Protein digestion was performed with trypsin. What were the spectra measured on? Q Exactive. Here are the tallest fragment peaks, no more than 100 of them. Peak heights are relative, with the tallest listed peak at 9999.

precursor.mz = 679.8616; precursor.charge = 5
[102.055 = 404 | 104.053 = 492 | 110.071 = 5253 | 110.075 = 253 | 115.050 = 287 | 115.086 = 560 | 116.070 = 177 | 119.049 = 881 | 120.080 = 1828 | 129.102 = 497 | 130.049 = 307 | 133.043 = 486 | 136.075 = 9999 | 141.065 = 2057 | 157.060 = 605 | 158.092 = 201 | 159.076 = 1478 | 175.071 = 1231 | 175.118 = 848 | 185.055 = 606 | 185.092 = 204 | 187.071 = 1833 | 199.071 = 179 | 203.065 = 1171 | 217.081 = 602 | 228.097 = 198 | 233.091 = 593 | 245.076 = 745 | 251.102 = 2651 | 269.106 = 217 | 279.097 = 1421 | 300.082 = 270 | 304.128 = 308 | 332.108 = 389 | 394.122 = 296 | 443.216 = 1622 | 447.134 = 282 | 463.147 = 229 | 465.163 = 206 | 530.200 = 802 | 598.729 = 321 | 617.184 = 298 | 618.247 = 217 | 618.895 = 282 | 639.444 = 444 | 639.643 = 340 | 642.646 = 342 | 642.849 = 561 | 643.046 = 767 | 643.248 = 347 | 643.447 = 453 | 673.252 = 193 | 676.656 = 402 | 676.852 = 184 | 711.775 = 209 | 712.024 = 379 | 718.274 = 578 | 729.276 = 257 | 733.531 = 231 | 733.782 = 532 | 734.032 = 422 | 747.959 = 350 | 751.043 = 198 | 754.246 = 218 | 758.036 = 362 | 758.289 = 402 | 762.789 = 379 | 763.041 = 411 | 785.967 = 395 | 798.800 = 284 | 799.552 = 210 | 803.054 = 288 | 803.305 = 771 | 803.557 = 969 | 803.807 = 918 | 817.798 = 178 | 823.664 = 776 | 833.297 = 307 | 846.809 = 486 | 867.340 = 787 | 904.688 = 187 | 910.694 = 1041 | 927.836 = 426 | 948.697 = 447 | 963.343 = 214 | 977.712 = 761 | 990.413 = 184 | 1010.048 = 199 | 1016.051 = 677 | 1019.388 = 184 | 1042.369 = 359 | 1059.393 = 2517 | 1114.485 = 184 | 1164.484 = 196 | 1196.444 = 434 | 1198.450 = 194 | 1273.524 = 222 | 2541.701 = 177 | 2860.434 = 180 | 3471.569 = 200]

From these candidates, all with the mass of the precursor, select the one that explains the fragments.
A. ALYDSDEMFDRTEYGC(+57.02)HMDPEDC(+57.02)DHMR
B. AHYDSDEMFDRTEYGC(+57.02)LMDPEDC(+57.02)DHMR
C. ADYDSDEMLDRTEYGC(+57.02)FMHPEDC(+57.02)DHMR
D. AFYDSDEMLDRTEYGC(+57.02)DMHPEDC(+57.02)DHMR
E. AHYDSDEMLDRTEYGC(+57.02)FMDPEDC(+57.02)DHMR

C
Matching b and y ions: 6 for A, 7 for B, 19 for C, 8 for D and 6 for E.

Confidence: secure
Interpreted peaks: E immonium = 102.055, M immonium = 104.053, H immonium = 110.071, F immonium = 120.080, C(cam) immonium = 133.043, Y immonium = 136.075, y1-NH3 = 158.092, a2 = 159.076, int(DS-CO) = 175.071, y1 = 175.118, int(DS-H2O) = 185.055, b2 = 187.071, int(DS) = 203.065, int(DE-CO) = 217.081, int(DE) = 245.076, int(DY-CO) = 251.102, int(MH) = 269.106, int(DY) = 279.097, int(SDE) = 332.108, int(DYD) = 394.122, y3 = 443.216, int(DSDE) = 447.134, int(SDEM) = 463.147, b4 = 465.163, y8++ = 530.200, y9++ = 598.729, int(PEDC(+57.02)D) = 617.184, y14+++ = 618.895, y25^5 = 642.646, y25^5 isotope = 642.849, y25^5 2nd isotope = 643.046, y25^5 3rd isotope = 643.248, y5 = 718.274, y11-NH3++ = 729.276, int(PEDC(+57.02)DH) = 754.246, b13-NH3++ = 762.789, y18+++ = 785.967, y12++ = 817.798, y19+++ = 823.664, y6 = 833.297, y20+++ = 867.340, y14++ = 927.836, y22+++ = 948.697, y23+++ = 977.712, y24+++ = 1016.051, y8-NH3 = 1042.369, y8 = 1059.393, y9 = 1196.444